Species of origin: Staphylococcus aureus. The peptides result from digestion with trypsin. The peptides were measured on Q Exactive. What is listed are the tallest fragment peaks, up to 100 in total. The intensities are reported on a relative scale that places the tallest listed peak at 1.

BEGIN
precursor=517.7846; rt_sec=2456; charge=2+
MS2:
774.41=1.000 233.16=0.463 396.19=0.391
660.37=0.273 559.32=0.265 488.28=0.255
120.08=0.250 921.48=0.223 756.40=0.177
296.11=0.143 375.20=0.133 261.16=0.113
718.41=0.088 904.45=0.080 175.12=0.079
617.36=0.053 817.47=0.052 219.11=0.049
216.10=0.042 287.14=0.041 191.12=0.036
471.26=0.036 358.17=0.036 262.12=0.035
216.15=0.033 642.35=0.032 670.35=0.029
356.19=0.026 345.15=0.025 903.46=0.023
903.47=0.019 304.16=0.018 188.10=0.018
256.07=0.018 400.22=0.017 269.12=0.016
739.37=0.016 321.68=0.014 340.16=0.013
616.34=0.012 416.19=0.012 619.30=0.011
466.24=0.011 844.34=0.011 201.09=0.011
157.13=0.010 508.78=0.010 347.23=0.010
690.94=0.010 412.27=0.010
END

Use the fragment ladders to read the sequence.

The precursor has m/z 517.7846 and charge 2+, which gives a neutral mass of 1033.555 Da.

y series, read from the C-terminus, beginning at water plus a proton (19.018):
y1 175.12: +156.10 = R
y2 304.16: +129.04 = E
y4 488.28: +184.12 = a gap, perhaps A + L/I
y5 559.32: +71.04 = A
y7 774.41: +215.09 = a gap, perhaps N + T, or Q + S
y8 921.48: +147.07 = F
The whole peptide (MH+) lies 113.08 above the last y ion, matching L/I

From a start of one proton (1.007), the b ions read from the N-terminal end:
b2 261.16: +260.15 = a gap, perhaps F + L/I
b3 375.20: +114.04 = N
b(n) 660.37: +285.17 = a stretch that the mass alone does not identify
Step from the final b ion to the whole peptide (MH+ - H2O): 356.18 = a stretch that the mass alone does not identify

Across the two ladders, b 375.20 to the complement of y 559.32: 101.05 = T
Across the two ladders, b 660.37 to the complement of y 488.28: 113.08 = L/I
Across the two ladders, b 660.37 to the complement of y 304.16: 71.04 = A

The sequence assigned to this spectrum is LFNTALAER, and its computed mass is 1033.556 Da. Note that the steps do not separate L from I.

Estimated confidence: high, 99%
Peak annotations: 774.41 y7, 233.16 a2, 660.37 b6, 559.32 y5, 488.28 y4, 120.08 immonium F, 921.48 y8, 756.40 y7-H2O, 375.20 b3, 261.16 b2, 904.45 y8-NH3, 175.12 y1, 216.10 internal NT, 287.14 y2-NH3, 471.26 y4-NH3, 358.17 b3-NH3, 262.12 internal FN, 642.35 b6-H2O, 903.47 y8-H2O, 304.16 y2, 188.10 internal NT-CO, 400.22 internal NTAL, 321.68 y6-H2O 2+, 201.09 internal AE, 508.78 precursor-H2O 2+